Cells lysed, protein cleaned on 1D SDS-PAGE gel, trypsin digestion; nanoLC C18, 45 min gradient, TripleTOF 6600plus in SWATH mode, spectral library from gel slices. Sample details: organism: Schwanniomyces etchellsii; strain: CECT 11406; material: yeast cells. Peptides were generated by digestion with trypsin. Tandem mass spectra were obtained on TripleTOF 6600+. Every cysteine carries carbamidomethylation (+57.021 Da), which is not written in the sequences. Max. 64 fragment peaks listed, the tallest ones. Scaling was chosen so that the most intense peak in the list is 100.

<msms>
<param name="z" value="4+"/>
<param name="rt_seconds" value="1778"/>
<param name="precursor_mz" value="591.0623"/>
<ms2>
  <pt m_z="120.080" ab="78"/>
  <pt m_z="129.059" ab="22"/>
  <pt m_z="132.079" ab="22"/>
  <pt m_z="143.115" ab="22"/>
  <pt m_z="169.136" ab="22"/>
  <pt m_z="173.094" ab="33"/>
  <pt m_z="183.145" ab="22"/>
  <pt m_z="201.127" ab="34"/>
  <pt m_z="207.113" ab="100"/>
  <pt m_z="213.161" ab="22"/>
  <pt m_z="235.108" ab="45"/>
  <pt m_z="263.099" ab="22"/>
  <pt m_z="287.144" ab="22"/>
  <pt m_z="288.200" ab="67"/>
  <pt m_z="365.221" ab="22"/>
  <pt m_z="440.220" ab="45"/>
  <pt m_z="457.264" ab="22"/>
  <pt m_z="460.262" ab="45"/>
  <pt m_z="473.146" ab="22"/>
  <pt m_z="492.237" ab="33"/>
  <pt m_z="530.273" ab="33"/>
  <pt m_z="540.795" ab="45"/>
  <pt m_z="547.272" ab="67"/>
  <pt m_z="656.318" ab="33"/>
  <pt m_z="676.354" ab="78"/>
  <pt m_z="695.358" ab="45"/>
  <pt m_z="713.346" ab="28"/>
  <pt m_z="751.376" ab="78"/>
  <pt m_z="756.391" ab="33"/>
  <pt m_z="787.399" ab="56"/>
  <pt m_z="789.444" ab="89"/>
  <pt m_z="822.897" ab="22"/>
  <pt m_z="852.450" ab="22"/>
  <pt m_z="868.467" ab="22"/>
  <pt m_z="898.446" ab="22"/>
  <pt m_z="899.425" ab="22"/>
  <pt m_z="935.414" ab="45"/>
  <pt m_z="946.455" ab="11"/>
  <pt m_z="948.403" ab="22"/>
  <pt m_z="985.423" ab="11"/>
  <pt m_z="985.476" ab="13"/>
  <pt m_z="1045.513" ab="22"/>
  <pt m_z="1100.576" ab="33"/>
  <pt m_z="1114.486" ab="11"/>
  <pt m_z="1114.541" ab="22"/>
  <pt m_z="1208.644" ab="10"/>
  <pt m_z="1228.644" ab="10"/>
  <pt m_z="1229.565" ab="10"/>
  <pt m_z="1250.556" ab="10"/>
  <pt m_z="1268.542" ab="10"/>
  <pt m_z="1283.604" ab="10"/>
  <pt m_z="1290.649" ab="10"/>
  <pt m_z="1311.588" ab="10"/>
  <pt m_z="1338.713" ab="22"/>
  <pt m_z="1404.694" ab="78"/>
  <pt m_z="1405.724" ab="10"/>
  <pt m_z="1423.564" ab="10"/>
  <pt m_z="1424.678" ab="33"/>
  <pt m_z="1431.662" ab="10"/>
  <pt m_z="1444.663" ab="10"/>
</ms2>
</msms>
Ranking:
#1 EAAKEYGWKLNNPAIALMWR (prob. 0.90)
Molecular formula: C109H165N29O28S; Calculated monoisotopic mass: 2360.2100 Da; Precursor error: +4.3 ppm; Matched intensity: 25%; Backbone bonds with an ion: 7 of 19; Precursor neutral mass: 2360.220 Da; Residues whose order the peaks leave open: E1-W8, K9-N11, A16-L17, M18-R20
Ions assigned: 173.094 [a2] | 492.237 [y3] | 676.354 [y5] | 751.376 [b13++] | 789.444 [y6] | 935.414 [b8] | 1045.513 [b9-H2O] | 1290.649 [b11] | 1404.694 [b12]
Looks chimeric with: AYLPVNESFGFSGDLR, 3+, precursor 591.29. Ions: 235.108 [b2] | 787.399 [b7] | 898.446 [y8] | 985.476 [y9] | 1424.678 [y13]